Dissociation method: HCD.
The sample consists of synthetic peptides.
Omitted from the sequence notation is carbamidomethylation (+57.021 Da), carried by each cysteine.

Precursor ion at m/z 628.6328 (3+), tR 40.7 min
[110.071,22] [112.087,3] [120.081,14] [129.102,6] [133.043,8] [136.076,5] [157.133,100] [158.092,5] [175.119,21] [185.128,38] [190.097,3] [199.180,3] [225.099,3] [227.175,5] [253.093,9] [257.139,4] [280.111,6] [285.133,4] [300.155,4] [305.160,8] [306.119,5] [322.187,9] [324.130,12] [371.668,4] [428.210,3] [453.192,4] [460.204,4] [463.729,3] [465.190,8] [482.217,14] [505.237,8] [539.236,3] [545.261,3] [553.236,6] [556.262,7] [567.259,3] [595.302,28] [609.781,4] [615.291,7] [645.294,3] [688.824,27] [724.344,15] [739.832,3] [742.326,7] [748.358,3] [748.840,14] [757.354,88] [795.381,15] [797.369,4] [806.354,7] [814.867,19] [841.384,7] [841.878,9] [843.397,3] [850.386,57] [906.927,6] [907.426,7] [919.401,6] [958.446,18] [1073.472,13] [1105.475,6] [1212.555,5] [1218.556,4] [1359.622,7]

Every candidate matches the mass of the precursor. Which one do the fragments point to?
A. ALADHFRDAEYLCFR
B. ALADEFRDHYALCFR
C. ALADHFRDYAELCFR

Chosen: C (ALADHFRDYAELCFR). Count of matched b and y ions: 15 for A, 12 for B and 18 for C.

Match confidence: 99%
Identified fragments: 110.071 [imm H], 112.087 [imm R-NH3], 120.081 [imm F], 133.043 [imm C(cam)], 136.076 [imm Y], 157.133 [a2], 158.092 [y1-NH3], 175.119 [y1], 185.128 [b2], 225.099 [DH-CO internal], 253.093 [DH internal], 257.139 [HF-CO internal], 285.133 [HF internal], 300.155 [LAD internal], 305.160 [y2-NH3], 322.187 [y2], 324.130 [ADH internal], 463.729 [b8²⁺], 465.190 [y3-NH3], 482.217 [y3], 545.261 [b9²⁺], 556.262 [DHFR internal], 567.259 [y13³⁺], 595.302 [y4], 615.291 [y9²⁺], 645.294 [b11²⁺], 688.824 [y10²⁺], 724.344 [y5], 748.840 [y11-NH3²⁺], 757.354 [y11²⁺], 795.381 [y6], 806.354 [y12-NH3²⁺], 814.867 [y12²⁺], 841.384 [y13-H2O²⁺], 841.878 [y13-NH3²⁺], 850.386 [y13²⁺], 906.927 [y14²⁺], 907.426 [y14²⁺ 13C], 958.446 [y7], 1073.472 [y8], 1212.555 [y9-NH3], 1359.622 [y10-NH3]